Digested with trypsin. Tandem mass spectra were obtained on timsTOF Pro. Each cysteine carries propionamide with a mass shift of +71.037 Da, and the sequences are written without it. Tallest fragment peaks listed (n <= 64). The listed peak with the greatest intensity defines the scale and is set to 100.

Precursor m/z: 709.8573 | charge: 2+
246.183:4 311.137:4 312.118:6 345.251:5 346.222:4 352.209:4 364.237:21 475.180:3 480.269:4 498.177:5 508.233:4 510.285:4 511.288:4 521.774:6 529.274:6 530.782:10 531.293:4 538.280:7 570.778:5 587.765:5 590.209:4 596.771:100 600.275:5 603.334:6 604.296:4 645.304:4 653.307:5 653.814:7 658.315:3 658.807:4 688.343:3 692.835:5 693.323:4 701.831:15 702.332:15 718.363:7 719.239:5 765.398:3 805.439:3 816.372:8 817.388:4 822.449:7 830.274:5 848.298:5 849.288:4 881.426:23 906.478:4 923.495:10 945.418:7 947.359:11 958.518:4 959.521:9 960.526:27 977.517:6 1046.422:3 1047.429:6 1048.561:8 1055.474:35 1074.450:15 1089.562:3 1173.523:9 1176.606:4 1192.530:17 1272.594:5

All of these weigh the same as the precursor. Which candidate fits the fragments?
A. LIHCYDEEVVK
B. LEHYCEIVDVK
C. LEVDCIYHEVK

A fits best.

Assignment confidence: 99%
Fragment ions:
- 246.183: y2
- 345.251: y3
- 346.222: b3-H2O
- 364.237: b3
- 475.180: int. HCY
- 510.285: a4
- 538.280: b4
- 587.765: y9-H2O++
- 596.771: y9++
- 603.334: y5
- 653.307: y10++
- 653.814: y10++ iso1
- 718.363: y6
- 816.372: b6
- 881.426: y7
- 945.418: b7
- 1055.474: y8
- 1074.450: b8
- 1173.523: b9
- 1192.530: y9
- 1272.594: b10